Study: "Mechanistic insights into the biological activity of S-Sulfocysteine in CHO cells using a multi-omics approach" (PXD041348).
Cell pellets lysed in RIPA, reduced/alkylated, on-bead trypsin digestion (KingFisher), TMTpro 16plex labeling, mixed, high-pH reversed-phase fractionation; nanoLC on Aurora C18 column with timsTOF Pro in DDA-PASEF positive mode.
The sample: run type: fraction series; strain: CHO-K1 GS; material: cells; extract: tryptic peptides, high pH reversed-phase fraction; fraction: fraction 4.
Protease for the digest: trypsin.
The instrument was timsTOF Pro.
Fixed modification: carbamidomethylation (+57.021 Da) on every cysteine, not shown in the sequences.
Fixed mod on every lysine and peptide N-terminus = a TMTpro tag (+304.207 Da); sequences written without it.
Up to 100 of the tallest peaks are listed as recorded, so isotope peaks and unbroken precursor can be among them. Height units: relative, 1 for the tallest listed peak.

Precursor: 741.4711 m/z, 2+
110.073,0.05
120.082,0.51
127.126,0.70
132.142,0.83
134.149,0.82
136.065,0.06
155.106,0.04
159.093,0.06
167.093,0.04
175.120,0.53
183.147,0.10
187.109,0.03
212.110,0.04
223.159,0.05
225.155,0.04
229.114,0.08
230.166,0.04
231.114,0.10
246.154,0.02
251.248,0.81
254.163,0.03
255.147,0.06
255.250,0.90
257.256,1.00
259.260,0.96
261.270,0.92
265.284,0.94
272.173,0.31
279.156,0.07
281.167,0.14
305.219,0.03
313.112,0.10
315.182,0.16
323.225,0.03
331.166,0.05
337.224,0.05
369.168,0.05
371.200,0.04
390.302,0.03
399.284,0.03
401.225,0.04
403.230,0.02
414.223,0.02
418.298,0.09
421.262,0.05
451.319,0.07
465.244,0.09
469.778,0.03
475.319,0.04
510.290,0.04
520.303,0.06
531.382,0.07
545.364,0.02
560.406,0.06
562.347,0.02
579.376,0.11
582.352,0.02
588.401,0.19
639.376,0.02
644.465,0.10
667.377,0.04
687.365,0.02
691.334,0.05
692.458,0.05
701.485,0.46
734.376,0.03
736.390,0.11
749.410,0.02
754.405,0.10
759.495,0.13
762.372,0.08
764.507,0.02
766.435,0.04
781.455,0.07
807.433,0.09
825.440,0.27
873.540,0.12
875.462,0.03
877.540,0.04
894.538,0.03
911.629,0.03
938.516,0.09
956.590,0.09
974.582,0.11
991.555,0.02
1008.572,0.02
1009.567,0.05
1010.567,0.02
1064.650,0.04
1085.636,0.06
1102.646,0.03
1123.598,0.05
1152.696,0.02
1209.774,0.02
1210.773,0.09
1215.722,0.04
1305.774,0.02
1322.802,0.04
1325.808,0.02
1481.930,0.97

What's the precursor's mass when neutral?
With 1.00728 as the proton mass, (m/z − 1.00728) × 2 = 1480.928 Da.

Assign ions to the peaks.
175.12 = y1, 272.17 = y2, 781.46 = y7, 894.54 = y8, 1064.65 = y10, 418.30 = b1, 475.32 = b2, 588.40 = b3, 701.49 = b4, 911.63 = b6, 1210.77 = b9, 254.16 = y2-H2O, 255.15 = y2-NH3, 667.38 = y6-NH3, 390.30 = a1, 560.41 = a3, 1481.93 = parent, 127.13 = reporter ion, 132.14 = reporter ion, 134.15 = reporter ion

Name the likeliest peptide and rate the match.
- LGLIPILADPR - 99%
Likely also present: LLLDNTQIMNALQK, charge 3, m/z 741.77; its peaks: 451.32 = y1, 531.38 = b2, 579.38 = y2, 644.47 = b3, 692.46 = y3, 759.50 = b4, 873.54 = b5, 877.54 = y5, 974.58 = b6, 1102.65 = b7, 1215.72 = b8